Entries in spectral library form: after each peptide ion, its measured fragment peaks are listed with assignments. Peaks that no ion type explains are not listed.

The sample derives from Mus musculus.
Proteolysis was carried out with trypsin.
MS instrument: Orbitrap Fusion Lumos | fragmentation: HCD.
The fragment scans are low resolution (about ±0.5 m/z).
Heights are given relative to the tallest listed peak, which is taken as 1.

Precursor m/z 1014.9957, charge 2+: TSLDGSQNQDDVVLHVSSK
129.15(0.46) y1-H2O
147.17(0.36) y1
234.22(0.29) y2
284.24(0.25) b3-H2O
321.22(0.93) y3
420.23(0.53) y4
557.36(1.00) y5
670.43(0.45) y6
769.49(0.43) y7
807.34(0.24) y15(2+)
1098.49(0.29) y10
1340.69(0.25) y12
Confidence: 99%